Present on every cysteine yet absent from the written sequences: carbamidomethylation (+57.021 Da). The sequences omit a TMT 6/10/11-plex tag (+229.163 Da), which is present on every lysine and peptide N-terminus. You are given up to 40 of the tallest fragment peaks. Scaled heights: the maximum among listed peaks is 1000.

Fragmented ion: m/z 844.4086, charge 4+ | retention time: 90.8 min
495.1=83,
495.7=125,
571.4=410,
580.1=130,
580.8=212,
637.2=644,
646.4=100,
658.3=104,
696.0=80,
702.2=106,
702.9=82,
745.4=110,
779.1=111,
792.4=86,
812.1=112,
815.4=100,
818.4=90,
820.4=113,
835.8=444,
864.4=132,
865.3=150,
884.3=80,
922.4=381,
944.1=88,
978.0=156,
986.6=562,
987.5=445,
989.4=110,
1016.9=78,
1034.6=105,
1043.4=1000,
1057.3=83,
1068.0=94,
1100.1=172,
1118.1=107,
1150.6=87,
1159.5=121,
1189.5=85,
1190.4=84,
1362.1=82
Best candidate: LTLTSDESTLIEDGNGRSDGSLDDGDGIHR
Confidence: fairly high, 90%
Runners-up: nothing close
Mods: only the fixed ones; Molecular formula: C134[13C]4H225N40[15N]O57; Theoretical neutral mass: 3373.6073 Da; Precursor mass error: -0.6 ppm; Explained intensity: 48%; Backbone bonds with an ion: 12 of 29; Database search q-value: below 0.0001; Organism: Mus musculus; Residues the ladder does not order: L1-T4, D6-E7, S8-L10, E12-D13, G16-R17, S18-D19, G20-S21, D23-R30
Annotated peaks: 571.4 (y11++), 580.1 (y5-NH3), 658.3 (b4), 696.0 (y20+++), 745.4 (b5), 779.1 (y15++), 835.8 (y16++), 864.4 (y17++), 884.3 (y8), 986.6 (y19++), 989.4 (b7), 1016.9 (b17++), 1043.4 (y20++), 1159.5 (b9-H2O), 1189.5 (b21++)

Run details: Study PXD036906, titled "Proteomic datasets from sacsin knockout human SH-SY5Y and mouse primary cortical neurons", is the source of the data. The biological source of the sample is Mus musculus. The digest was prepared with trypsin. Frag. method: CID. Fragment tolerance: 0.5 m/z.